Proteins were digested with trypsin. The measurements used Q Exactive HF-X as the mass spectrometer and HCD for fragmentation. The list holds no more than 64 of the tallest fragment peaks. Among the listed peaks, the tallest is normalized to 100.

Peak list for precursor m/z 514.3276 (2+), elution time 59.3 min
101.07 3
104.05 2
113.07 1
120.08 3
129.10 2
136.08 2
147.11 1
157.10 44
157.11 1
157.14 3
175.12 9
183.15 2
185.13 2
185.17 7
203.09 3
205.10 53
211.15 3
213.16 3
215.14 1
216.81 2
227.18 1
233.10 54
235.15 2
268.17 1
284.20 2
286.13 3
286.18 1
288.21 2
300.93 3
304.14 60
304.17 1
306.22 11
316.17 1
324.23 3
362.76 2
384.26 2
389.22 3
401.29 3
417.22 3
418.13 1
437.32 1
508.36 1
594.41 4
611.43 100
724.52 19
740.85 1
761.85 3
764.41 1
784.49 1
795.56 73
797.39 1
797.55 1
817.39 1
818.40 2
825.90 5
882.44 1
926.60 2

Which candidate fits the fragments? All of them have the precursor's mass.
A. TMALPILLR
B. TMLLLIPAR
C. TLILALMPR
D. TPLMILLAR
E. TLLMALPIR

Option A.

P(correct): 99%
Annotated peaks:
104.05	imm M
157.14	int AL-28
175.12	y1
183.15	int LP-28
185.13	int AL
203.09	int MA
205.10	a2
211.15	int LP
227.18	int IL
233.10	b2
286.13	b3-18
288.21	y2
304.14	b3
306.22	y5^2
316.17	int MAL
324.23	int LPI
362.76	y6^2
384.26	y3-17
389.22	a4
401.29	y3
417.22	b4
437.32	int LPIL
594.41	y5-17
611.43	y5
724.52	y6
795.56	y7
926.60	y8